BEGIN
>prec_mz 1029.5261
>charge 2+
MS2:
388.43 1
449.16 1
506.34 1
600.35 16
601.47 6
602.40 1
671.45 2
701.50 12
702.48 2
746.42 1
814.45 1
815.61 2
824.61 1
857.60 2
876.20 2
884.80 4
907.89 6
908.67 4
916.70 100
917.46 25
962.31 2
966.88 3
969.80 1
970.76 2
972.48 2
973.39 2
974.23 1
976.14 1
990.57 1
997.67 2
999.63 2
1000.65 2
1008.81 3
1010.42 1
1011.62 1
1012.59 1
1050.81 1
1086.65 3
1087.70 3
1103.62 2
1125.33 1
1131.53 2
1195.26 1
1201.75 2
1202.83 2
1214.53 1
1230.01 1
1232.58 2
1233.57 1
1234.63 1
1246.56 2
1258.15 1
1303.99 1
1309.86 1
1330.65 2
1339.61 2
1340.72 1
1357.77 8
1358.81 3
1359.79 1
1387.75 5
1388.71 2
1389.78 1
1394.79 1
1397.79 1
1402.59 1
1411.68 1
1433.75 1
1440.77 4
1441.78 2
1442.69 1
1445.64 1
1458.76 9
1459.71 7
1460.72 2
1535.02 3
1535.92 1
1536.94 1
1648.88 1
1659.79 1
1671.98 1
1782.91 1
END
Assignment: ILPSIM(ox)GEDSGQLTPDQLK
Probability: 99%
Calculated mass: 2057.0351 Da; Precursor mass error: +1.3 ppm; Share of listed intensity explained: 55%; Observed mass: 2057.038 Da
Fragment assignments: 916.70 = y(17)²⁺ | 600.35 = y(5) | 701.50 = y(6) | 1458.76 = b(14) | 1357.77 = b(13) | 1459.71 = b(14)+i | 1387.75 = y(13) | 1440.77 = b(14)-H2O | 1358.81 = b(13)+i | 1086.65 = y(10) | 702.48 = y(6)+i | 1388.71 = y(13)+i | 671.45 = b(6)

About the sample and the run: Species in the dataset: Bathymodiolus thermophilus and Bathymodiolus azoricus. The sample: material: gill tissue. Digestion of the proteins employed trypsin. Fragment m/z values are accurate only to about 0.5.